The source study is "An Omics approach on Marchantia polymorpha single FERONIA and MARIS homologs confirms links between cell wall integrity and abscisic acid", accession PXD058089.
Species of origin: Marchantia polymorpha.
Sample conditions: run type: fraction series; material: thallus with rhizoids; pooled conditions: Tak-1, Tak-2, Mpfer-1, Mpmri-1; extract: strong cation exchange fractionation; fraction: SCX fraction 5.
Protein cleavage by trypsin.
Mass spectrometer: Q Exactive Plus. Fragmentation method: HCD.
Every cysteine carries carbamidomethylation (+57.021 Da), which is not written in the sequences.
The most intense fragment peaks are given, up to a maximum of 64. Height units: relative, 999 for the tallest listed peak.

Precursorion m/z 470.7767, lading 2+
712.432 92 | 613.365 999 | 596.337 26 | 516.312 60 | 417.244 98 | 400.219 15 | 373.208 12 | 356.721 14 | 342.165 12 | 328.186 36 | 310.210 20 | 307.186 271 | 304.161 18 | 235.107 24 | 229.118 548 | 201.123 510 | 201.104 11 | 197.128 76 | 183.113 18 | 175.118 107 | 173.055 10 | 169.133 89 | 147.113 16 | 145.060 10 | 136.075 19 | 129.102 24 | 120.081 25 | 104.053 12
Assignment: DLVPVIER 99%
Modified residues: none
Formula: C42H73N11O13
Calculated monoisotopic mass: 939.5389 Da
Precursor error: -0.1 ppm
Intensity explained: 94%
Bond coverage: 6 of 7
Residues the ladder does not order: D1-L2
What each peak is:
y1 175.118
y2 304.161
y3 417.244
y4 516.312
y5 613.365
y5++ 307.186
y6 712.432
y6++ 356.721
b2 229.118
b3 328.186
y3-NH3 400.219
y5-NH3 596.337
a2 201.123
int. VP-CO 169.133
int. VP 197.128
int. LVP 310.210